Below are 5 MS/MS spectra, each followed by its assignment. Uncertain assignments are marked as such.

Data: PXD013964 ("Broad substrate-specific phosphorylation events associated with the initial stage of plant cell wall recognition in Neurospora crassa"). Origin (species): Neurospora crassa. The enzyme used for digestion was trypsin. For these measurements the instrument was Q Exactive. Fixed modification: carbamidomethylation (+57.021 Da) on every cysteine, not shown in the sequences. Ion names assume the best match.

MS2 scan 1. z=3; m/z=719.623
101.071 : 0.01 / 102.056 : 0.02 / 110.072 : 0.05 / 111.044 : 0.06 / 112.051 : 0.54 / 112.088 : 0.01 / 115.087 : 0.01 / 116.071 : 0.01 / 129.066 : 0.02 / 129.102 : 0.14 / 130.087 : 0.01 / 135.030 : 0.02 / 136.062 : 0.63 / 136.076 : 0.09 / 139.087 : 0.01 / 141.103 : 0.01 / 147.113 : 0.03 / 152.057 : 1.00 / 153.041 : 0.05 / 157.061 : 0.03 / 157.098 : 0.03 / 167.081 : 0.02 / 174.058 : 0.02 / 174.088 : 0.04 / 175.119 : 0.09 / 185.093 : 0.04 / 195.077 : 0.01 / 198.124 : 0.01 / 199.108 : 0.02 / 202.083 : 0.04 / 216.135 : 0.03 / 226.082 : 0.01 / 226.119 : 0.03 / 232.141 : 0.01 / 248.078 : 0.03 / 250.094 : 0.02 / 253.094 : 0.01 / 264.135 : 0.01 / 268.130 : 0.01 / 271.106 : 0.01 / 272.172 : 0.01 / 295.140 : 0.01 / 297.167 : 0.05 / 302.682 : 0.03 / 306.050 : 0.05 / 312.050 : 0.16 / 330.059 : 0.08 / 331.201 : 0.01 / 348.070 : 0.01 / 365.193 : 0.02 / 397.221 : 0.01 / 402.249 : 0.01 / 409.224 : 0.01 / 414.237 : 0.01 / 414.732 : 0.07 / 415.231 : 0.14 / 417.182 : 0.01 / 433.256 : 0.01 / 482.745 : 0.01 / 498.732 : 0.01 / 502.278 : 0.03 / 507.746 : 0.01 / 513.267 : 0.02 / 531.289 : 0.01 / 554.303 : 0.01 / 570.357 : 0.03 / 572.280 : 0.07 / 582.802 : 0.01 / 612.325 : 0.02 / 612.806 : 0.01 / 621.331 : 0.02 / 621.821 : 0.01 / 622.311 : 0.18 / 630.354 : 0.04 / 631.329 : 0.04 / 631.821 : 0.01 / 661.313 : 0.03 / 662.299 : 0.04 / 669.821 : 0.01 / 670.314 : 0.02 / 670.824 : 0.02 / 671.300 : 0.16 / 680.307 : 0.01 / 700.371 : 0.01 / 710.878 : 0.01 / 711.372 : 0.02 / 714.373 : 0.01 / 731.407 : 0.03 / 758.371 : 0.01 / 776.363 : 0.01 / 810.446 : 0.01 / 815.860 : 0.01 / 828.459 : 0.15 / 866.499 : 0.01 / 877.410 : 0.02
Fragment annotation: 129.102 is y1-H2O; 130.087 is y1-NH3; 136.076 is immonium Y; 147.113 is y1; 174.088 is a2; 202.083 is b2; 271.106 is b3-H3PO4; 397.221 is y4-H2O; 414.732 is y8++; 415.231 is y4; 630.354 is y6; 631.821 is y12++; 714.373 is y7-NH3; 731.407 is y7; 810.446 is y8-H2O; 828.459 is y8
Call: NSS(ph)S(ph)TGNSDYGVPTSKPNGK
Match probability: 20%
Other possibilities: NSS(ph)ST(ph)GNSDYGVPTSKPNGK (15%); NSS(ph)STGNS(ph)DYGVPTSKPNGK (10%); NSSS(ph)T(ph)GNSDYGVPTSKPNGK (10%)
These differ only in where the modification sits.

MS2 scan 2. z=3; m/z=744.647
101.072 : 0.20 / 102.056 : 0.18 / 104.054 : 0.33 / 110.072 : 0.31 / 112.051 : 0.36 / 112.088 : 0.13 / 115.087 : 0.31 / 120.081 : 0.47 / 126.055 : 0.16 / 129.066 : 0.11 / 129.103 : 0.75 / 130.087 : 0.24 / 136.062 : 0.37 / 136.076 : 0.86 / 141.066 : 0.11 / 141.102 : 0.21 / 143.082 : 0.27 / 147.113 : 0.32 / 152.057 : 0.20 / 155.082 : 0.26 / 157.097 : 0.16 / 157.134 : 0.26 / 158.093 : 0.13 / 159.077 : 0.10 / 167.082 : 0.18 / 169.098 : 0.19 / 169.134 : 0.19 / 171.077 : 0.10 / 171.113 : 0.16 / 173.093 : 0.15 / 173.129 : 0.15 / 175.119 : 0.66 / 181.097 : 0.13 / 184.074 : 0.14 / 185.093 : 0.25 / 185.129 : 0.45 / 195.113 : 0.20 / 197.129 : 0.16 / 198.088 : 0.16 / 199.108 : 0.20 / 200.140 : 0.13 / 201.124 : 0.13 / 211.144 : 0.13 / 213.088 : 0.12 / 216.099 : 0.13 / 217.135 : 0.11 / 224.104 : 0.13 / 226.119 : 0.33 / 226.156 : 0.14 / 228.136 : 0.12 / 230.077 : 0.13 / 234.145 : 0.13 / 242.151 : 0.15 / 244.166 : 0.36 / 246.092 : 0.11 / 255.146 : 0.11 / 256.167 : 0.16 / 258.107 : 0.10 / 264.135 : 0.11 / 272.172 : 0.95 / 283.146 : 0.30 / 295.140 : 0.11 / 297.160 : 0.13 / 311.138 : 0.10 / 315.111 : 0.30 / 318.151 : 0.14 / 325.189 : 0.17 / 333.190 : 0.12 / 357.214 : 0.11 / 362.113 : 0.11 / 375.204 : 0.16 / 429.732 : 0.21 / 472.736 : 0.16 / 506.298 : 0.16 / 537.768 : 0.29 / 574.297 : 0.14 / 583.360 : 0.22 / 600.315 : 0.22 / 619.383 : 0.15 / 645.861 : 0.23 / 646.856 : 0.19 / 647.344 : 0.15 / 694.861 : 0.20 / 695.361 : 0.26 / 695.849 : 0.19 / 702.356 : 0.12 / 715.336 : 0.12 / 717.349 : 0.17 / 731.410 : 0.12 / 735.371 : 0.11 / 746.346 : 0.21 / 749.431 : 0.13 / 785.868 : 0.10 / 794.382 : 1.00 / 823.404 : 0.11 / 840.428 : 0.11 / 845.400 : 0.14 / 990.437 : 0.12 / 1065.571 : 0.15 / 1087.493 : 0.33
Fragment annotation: 101.072 is immonium Q; 104.054 is immonium M; 112.088 is immonium R-NH3; 120.081 is immonium F; 158.093 is y1-NH3; 175.119 is y1; 246.092 is b2; 315.111 is b3-H2O; 429.732 is y8++; 537.768 is y10++; 574.297 is y6; 702.356 is y7; 717.349 is y13++; 785.868 is y15-NH3++; 794.382 is y15++
Call: MNSMT(ph)PGPFDTDRQPSASGR
Match probability: 50%
Other possibilities: MNS(ph)MTPGPFDTDRQPSASGR (40%)
These differ only in where the modification sits.

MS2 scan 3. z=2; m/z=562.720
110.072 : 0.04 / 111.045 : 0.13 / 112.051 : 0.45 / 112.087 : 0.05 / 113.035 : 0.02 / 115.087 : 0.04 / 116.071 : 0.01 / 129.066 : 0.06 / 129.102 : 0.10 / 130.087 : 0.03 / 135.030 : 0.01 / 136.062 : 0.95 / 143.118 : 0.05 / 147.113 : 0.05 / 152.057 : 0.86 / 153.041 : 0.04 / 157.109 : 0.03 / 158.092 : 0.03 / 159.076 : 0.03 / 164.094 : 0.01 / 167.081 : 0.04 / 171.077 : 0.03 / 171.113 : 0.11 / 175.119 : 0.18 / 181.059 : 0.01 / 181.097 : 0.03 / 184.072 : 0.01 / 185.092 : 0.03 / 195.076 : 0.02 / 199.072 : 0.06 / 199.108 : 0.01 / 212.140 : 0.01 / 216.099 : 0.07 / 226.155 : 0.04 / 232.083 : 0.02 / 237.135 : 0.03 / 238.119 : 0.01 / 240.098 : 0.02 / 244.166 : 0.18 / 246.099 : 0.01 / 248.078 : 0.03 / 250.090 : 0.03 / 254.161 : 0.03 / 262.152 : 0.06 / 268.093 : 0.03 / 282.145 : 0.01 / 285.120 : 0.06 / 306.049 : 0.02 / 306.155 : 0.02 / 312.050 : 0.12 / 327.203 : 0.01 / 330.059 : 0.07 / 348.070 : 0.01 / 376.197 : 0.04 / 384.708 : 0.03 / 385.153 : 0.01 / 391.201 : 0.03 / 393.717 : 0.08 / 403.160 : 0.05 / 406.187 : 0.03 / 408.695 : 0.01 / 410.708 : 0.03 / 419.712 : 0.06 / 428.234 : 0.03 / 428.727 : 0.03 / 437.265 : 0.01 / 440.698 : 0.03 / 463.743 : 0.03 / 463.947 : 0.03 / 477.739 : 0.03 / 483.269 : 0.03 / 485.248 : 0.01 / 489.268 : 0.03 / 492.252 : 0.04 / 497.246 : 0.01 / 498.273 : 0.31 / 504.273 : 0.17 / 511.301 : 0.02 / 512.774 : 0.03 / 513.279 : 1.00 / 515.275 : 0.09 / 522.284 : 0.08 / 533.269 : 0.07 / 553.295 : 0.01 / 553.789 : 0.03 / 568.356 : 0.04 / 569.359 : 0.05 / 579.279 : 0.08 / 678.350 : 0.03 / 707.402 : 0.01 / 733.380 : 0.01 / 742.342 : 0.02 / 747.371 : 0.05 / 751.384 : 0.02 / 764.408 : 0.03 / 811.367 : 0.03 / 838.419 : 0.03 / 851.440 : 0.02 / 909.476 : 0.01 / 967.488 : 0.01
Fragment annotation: 129.102 is y1-H2O; 130.087 is y1-NH3; 147.113 is y1; 199.072 is b2-NH3; 216.099 is b2; 226.155 is y2-H2O; 238.119 is y4-NH3++; 244.166 is y2; 285.120 is b3-H3PO4; 327.203 is y3-CH4SO; 391.201 is y3; 406.187 is y7-H3PO4++; 492.252 is y4; 579.279 is y5; 678.350 is y6-CH4SO; 742.342 is y6; 811.367 is y7-H3PO4
Call: TNS(ph)YSTM(ox)PK
Match probability: 90%
Other possibilities: none

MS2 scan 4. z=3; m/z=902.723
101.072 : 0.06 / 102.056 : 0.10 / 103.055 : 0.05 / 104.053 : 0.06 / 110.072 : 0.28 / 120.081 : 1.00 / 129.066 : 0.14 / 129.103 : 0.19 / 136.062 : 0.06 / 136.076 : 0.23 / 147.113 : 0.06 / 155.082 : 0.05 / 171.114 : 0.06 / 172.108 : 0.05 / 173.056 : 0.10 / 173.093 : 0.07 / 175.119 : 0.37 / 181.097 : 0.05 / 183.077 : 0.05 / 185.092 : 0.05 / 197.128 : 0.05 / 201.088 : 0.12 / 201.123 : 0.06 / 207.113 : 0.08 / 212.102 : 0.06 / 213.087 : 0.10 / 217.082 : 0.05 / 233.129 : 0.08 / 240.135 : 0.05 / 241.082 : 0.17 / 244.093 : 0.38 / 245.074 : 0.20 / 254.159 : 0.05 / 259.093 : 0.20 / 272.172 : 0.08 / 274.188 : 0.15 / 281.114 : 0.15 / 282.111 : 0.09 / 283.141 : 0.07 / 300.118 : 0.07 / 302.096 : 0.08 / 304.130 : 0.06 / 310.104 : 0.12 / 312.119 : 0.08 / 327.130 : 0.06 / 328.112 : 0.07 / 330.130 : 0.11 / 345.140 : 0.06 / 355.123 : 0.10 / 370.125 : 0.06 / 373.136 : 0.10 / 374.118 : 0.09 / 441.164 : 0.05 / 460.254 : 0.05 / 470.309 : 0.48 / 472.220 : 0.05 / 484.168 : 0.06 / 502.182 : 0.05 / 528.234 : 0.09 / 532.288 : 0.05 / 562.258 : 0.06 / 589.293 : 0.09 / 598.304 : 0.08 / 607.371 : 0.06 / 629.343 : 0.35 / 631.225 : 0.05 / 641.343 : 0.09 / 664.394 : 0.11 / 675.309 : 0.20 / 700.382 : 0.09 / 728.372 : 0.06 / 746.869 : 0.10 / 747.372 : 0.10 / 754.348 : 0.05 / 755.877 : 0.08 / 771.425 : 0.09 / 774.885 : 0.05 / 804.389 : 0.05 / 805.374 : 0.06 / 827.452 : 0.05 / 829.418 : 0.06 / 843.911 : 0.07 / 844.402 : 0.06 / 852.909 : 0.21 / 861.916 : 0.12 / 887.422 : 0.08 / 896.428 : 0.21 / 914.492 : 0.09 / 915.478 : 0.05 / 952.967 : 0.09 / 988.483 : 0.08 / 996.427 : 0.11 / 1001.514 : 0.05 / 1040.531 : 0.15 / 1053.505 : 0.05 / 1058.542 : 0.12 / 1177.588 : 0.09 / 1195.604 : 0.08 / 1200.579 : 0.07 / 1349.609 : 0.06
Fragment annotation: 101.072 is immonium Q; 104.053 is immonium M; 110.072 is immonium H; 120.081 is immonium F; 136.076 is immonium Y; 175.119 is y1; 207.113 is a2; 240.135 is AAP internal; 254.159 is y2-H2O; 272.172 is y2; 304.130 is b3-H2O; 532.288 is y4; 629.343 is y5; 700.382 is y6; 771.425 is y7; 996.427 is b9; 1200.579 is y11
Call: FSSASHNQHPM(ox)VS(ph)PSNMAAPPYPR
Match probability: 65%
Other possibilities: FSSASHNQHPMVS(ph)PSNM(ox)AAPPYPR (20%)
These differ only in where the modification sits.

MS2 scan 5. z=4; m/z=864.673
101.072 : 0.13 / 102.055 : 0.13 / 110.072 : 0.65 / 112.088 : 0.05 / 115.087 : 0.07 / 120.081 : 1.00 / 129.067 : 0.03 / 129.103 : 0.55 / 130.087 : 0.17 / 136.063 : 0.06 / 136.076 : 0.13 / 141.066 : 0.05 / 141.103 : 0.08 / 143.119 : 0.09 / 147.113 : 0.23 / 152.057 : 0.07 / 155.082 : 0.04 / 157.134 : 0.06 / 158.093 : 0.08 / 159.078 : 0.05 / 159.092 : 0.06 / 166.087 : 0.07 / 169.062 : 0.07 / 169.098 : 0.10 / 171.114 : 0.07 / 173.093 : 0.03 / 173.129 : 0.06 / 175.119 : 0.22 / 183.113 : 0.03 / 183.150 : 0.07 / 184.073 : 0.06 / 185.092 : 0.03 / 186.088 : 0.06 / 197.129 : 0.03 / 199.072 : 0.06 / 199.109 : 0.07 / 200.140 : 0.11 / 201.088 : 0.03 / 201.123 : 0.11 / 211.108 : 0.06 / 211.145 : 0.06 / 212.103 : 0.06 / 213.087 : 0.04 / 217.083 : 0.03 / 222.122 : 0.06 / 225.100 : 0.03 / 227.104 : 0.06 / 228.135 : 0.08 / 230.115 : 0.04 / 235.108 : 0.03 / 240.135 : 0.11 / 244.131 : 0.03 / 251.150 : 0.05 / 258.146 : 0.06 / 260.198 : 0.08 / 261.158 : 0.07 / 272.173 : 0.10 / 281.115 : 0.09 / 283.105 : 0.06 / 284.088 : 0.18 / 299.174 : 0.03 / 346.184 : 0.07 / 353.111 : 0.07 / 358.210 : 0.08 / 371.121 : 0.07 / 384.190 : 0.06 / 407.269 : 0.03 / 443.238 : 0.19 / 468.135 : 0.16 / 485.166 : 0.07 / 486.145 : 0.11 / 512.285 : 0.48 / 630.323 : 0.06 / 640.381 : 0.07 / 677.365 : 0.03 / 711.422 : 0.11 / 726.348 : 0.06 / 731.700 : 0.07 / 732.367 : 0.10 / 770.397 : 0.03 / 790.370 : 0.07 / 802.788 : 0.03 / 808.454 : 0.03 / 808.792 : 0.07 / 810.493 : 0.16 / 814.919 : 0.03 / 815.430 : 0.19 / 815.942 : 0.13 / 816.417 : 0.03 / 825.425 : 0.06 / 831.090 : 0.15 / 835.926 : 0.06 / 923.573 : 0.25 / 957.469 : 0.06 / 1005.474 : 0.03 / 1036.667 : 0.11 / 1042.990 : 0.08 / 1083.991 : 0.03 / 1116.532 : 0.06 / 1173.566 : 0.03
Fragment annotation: 101.072 is a1; 110.072 is immonium H; 112.088 is immonium R-NH3; 120.081 is immonium F; 129.103 is y1-H2O; 130.087 is y1-NH3; 141.066 is AS-H2O internal; 141.103 is PA-CO internal; 143.119 is AV-CO internal; 147.113 is y1; 155.082 is PG internal; 158.093 is a2; 159.078 is AS internal; 169.062 is b2-NH3; 169.098 is PA internal; 171.114 is AV internal; 186.088 is b2; 199.072 is DT-H2O internal; 199.109 is PT internal; 200.140 is AK internal; 212.103 is PN internal; 217.083 is DT internal; 225.100 is SH internal; 240.135 is VAS-H2O internal; 244.131 is y3-NH3; 251.150 is HL internal; 258.146 is VAS internal; 261.158 is y3; 283.105 is b3-H2O; 284.088 is b3-NH3; 358.210 is y4; 371.121 is b4-NH3; 485.166 is b5-H2O; 486.145 is b5-NH3; 512.285 is y6; 640.381 is y7; 711.422 is y8; 808.454 is y25+++; 808.792 is y25+++ 13C; 810.493 is y9; 923.573 is y10; 1036.667 is y11
Call: QGDSDFDTS(ph)PNASRPTTPAVASHLLVAKPGPGGK
Match probability: 40%
Other possibilities: QGDSDFDTSPNASRPTT(ph)PAVASHLLVAKPGPGGK (20%); QGDSDFDTSPNAS(ph)RPTTPAVASHLLVAKPGPGGK (5%); QGDSDFDT(ph)SPNASRPTTPAVASHLLVAKPGPGGK (5%)
These differ only in where the modification sits.